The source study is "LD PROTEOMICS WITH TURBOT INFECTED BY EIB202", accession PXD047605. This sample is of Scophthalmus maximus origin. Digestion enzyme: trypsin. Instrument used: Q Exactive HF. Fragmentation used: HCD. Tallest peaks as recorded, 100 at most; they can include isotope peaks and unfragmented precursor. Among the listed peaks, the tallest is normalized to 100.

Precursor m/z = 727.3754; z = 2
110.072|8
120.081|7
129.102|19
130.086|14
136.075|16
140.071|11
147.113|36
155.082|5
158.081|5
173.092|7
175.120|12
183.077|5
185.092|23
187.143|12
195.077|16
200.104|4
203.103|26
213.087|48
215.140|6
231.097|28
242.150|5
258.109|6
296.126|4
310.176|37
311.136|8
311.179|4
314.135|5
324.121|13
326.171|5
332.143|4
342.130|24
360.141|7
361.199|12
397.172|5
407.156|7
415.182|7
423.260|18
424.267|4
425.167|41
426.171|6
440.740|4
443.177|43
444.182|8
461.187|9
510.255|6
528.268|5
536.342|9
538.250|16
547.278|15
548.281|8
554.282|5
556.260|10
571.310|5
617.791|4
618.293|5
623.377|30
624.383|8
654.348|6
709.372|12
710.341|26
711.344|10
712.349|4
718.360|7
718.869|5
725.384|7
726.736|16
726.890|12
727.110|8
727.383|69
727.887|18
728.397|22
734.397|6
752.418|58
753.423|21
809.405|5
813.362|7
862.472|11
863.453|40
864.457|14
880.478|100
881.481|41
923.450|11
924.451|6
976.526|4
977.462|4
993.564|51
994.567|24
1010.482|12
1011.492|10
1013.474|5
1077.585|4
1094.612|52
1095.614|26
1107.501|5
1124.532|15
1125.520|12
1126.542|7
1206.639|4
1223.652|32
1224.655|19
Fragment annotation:
y1-H2O: 129.102
y1-NH3: 130.086
imm Y: 136.075
y1: 147.113
internal TL-CO: 187.143
a2: 203.103
b2-H2O: 213.087
internal TL: 215.140
b2: 231.097
internal LQ: 242.150
internal QE: 258.109
y2: 310.176
y2 M+1: 311.179
a3: 332.143
b3-H2O: 342.130
b3: 360.141
y3: 423.260
y3 M+1: 424.267
y7++: 440.740
b4-H2O: 443.177
b4-H2O M+1: 444.182
b4: 461.187
y4: 536.342
b5-H2O: 556.260
y5: 623.377
y5 M+1: 624.383
y11-NH3++: 654.348
y6: 752.418
y6 M+1: 753.423
b7-H2O: 813.362
y7-H2O: 862.472
y7-NH3: 863.453
y7-NH3 M+1: 864.457
y7: 880.478
y7 M+1: 881.481
y8-NH3: 976.526
y8: 993.564
y8 M+1: 994.567
b9-H2O: 1013.474
y9-NH3: 1077.585
y9: 1094.612
y9 M+1: 1095.614
y10: 1223.652
y10 M+1: 1224.655
Possible sequences:
1) ETETLQESLLYK (very strong)
Intensity explained: 61%; Bond coverage: 10 of 11; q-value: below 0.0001; Order not shown by the fragments: E1-T2